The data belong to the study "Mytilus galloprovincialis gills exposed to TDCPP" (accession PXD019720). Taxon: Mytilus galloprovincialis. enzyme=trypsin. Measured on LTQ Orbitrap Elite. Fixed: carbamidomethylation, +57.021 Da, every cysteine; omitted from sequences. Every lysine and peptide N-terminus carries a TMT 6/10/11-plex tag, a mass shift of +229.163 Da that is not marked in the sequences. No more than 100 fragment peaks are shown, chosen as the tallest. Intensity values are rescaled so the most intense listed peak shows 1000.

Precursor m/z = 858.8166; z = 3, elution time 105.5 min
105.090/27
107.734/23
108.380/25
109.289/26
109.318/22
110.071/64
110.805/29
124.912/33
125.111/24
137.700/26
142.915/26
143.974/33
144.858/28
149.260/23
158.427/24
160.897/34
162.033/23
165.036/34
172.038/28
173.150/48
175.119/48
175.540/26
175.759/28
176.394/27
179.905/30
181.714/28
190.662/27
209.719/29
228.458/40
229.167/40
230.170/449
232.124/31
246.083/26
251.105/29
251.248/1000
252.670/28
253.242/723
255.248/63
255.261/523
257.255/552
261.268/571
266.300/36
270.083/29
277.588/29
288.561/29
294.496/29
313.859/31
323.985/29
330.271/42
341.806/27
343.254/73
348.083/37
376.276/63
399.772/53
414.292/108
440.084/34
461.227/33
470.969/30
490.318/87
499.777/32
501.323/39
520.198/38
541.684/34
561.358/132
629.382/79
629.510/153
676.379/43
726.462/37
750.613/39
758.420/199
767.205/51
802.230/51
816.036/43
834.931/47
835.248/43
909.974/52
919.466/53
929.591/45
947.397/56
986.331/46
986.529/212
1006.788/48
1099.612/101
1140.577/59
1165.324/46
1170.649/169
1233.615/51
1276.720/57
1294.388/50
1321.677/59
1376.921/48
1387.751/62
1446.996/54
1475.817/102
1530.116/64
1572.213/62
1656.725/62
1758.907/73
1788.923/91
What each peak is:
230.170 → whole tag
343.254 → b1
376.276 → y1
414.292 → b2
490.318 → y2
501.323 → b3
561.358 → y3
629.382 → b4
676.379 → y4
758.420 → b5
919.466 → y6
986.529 → b7
1099.612 → b8
1170.649 → b9
1276.720 → y7
1387.751 → y8-NH3
1475.817 → y9
Top candidate: LASQEVELAQKNEDANK (99%)
Molecular formula: C102[13C]12H191N26[15N]3O37; Error: +0.4 ppm; Backbone bonds with an ion: 14 of 16; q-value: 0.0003; Precursor neutral mass: 2573.428 Da